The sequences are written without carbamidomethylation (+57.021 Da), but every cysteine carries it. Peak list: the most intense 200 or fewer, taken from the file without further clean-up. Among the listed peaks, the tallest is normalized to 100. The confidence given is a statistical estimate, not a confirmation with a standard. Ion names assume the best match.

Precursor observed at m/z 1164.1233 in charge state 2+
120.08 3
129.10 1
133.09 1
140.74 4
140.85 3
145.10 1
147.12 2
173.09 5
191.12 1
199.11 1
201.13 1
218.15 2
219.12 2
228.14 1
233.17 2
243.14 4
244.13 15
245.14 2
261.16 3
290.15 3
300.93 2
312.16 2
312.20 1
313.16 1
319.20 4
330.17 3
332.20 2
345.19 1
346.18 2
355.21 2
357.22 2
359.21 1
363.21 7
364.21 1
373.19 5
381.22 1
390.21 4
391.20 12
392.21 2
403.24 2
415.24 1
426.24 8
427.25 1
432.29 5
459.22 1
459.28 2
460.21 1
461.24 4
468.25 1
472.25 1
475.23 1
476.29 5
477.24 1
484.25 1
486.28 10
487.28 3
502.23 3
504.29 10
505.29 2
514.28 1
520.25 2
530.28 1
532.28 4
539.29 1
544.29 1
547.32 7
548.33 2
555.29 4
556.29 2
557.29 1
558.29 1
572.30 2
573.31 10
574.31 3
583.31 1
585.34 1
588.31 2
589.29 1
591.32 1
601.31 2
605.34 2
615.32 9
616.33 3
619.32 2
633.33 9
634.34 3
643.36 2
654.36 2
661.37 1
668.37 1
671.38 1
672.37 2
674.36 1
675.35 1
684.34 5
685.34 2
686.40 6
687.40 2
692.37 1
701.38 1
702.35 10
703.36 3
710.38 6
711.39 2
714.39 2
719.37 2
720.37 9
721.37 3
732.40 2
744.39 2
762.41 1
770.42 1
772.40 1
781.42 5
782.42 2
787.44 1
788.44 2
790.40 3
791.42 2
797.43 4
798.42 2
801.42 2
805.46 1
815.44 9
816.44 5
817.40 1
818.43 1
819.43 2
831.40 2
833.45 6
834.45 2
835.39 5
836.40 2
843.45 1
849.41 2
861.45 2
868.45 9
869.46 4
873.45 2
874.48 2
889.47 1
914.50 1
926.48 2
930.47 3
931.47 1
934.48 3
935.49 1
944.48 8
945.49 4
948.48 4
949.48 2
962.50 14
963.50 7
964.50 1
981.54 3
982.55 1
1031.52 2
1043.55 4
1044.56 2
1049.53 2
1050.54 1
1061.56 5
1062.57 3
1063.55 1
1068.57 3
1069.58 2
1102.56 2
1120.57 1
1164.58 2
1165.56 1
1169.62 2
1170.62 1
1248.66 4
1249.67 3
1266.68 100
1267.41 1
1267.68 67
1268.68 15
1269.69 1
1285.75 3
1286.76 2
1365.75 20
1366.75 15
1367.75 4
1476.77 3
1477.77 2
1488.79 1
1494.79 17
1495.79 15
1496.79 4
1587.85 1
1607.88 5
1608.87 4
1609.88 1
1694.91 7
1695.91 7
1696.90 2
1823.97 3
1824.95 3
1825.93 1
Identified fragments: 147.12 -> y1, 218.15 -> y2, 319.20 -> y3, 432.29 -> y4, 547.32 -> y5, 710.38 -> y6, 781.42 -> y7, 868.45 -> y8, 981.54 -> y9, 1068.57 -> y10, 1169.62 -> y11, 1266.68 -> y12, 1365.75 -> y13, 1494.79 -> y14, 1607.88 -> y15, 1694.91 -> y16, 173.09 -> b2, 244.13 -> b3, 391.20 -> b4, 504.29 -> b5, 633.33 -> b6, 720.37 -> b7, 833.45 -> b8, 962.50 -> b9, 1061.56 -> b10, 129.10 -> y1-H2O, 201.13 -> y2-NH3, 692.37 -> y6-H2O, 1248.66 -> y12-H2O, 1476.77 -> y14-H2O, 373.19 -> b4-H2O, 486.28 -> b5-H2O, 615.32 -> b6-H2O, 702.35 -> b7-H2O, 815.44 -> b8-H2O, 944.48 -> b9-H2O, 1043.55 -> b10-H2O, 145.10 -> a2, 363.21 -> a4, 476.29 -> a5, 605.34 -> a6, 805.46 -> a8, 191.12 -> AF-CO internal, 199.11 -> PT internal, 219.12 -> AF internal, 233.17 -> FL-CO internal, 243.14 -> LE internal, 261.16 -> FL internal, 290.15 -> AAF internal, 312.16 -> LES-H2O internal, 330.17 -> LES internal, 332.20 -> AFL internal, 390.21 -> FLE internal, 403.24 -> AAFL internal, 459.22 -> ESLE internal, 461.24 -> AFLE internal, 477.24 -> FLES internal, 120.08 -> immonium F, 245.14 -> b3 isotope, 364.21 -> a4 isotope, 392.21 -> b4 isotope, 487.28 -> b5-H2O isotope, 505.29 -> b5 isotope, 616.33 -> b6-H2O isotope, 634.34 -> b6 isotope, 703.36 -> b7-H2O isotope, 711.39 -> y6 isotope, 721.37 -> b7 isotope, 782.42 -> y7 isotope, 816.44 -> b8-H2O isotope, 834.45 -> b8 isotope, 869.46 -> y8 isotope, 945.49 -> b9-H2O isotope, 963.50 -> b9 isotope, 964.50 -> b9 2nd isotope, 982.55 -> y9 isotope, 1044.56 -> b10-H2O isotope, 1062.57 -> b10 isotope, 1069.58 -> y10 isotope, 1170.62 -> y11 isotope, 1249.67 -> y12-H2O isotope, 1267.68 -> y12 isotope, 1268.68 -> y12 2nd isotope, 1269.69 -> y12 3rd isotope, 1366.75 -> y13 isotope, 1367.75 -> y13 2nd isotope, 1477.77 -> y14-H2O isotope, 1495.79 -> y14 isotope, 1496.79 -> y14 2nd isotope, 1608.87 -> y15 isotope, 1609.88 -> y15 2nd isotope, 1695.91 -> y16 isotope, 1696.90 -> y16 2nd isotope
Possible sequences:
#1 TAAFLESLEVPTSLSAYDLTAK: confident, 99%
Monoisotopic mass: 2326.1944 Da
Matched intensity: 74%
Bonds covered: 20 of 21
Measured neutral mass: 2326.232 Da

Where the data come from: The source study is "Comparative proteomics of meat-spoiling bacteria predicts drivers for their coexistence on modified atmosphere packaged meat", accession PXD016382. Sample conditions: material: bacterial cells; medium: meat simulation medium; time: exponential growth phase. enzyme=trypsin. Tandem mass spectra were obtained on Q Exactive HF-X by means of HCD fragmentation.